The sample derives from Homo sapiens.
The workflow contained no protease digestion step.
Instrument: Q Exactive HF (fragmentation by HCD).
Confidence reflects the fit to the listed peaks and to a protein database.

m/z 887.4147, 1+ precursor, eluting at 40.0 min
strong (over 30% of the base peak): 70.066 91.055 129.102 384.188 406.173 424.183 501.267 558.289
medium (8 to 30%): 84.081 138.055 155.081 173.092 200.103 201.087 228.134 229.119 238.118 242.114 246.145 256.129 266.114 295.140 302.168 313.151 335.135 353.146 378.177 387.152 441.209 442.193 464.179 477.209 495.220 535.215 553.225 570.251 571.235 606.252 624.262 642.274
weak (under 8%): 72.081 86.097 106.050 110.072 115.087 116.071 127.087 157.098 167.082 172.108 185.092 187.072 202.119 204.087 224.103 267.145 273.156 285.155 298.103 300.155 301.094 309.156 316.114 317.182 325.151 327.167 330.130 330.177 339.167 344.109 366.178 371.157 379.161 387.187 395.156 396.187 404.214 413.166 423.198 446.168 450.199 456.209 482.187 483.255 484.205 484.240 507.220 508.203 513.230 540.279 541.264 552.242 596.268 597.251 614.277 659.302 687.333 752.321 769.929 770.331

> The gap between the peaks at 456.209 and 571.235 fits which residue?
The gap comes to 115.026. The residue that fits is aspartate (D), residue mass 115.027.

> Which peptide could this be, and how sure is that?
AEASPDAQV
Estimated confidence: very high, 99%

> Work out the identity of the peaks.
* 70.066 = imm(P)
* 72.081 = imm(V)
* 173.092 = a(2)
* 201.087 = b(2)
* 228.134 = y(2)-H2O
* 246.145 = y(2)
* 317.182 = y(3)
* 456.209 = b(5)
* 553.225 = b(6)-H2O
* 571.235 = b(6)
* 614.277 = a(7)
* 624.262 = b(7)-H2O
* 642.274 = b(7)
* 687.333 = y(7)
* 752.321 = b(8)-H2O
* 770.331 = b(8)

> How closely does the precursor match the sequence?
Error in ppm: +4.7 (calculated m/z 887.4105).

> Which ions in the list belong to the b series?
b2, b5, b6, b7 and b8.